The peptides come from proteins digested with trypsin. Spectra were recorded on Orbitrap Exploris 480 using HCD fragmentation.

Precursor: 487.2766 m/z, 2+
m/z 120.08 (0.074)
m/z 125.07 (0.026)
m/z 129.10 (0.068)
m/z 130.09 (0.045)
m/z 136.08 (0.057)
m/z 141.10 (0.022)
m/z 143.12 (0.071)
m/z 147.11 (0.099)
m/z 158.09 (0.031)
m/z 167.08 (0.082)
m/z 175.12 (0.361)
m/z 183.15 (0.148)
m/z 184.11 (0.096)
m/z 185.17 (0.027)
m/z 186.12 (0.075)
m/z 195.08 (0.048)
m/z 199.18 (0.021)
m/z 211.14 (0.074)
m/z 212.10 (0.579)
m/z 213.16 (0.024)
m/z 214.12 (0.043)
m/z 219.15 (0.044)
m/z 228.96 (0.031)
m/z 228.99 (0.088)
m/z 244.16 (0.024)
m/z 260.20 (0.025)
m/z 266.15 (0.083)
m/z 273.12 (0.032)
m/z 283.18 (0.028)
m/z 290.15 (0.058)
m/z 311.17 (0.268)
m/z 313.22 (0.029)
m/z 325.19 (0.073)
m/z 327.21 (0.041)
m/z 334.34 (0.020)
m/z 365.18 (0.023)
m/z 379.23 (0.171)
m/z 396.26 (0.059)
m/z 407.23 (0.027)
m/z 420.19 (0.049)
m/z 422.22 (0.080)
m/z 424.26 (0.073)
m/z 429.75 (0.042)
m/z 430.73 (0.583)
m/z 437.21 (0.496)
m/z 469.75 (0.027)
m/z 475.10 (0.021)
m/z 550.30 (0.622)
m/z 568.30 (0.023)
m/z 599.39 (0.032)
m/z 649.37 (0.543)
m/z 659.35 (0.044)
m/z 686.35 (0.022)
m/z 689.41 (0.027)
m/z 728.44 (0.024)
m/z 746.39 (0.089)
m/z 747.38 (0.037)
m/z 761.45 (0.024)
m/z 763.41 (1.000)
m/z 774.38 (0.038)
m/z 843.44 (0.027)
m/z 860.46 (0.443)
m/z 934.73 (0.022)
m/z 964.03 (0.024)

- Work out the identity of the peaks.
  {"175.12": "y1", "290.15": "y2", "437.21": "y3", "550.30": "y4", "649.37": "y5", "763.41": "y6", "860.46": "y7", "430.73": "y7 2+", "211.14": "b2", "325.19": "b3", "424.26": "b4", "158.09": "y1-NH3", "273.12": "y2-NH3", "420.19": "y3-NH3", "746.39": "y6-NH3", "843.44": "y7-NH3", "422.22": "y7-NH3 2+", "407.23": "b4-NH3", "183.15": "a2", "396.26": "a4", "184.11": "internal PN-CO", "185.17": "internal VI-CO", "186.12": "internal NV-CO", "212.10": "internal PN", "213.16": "internal VI", "214.12": "internal NV", "311.17": "internal PNV", "327.21": "internal NVI", "686.35": "internal PNVIFD", "120.08": "Imm-F"}

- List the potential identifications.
  IPNVIFDR, confident, 99%

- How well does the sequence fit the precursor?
  The calculated m/z equals 487.2769; accordingly, the error equals -0.6 ppm.

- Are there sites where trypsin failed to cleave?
  Missed cleavages: none.

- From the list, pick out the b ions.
  b2, b3 and b4.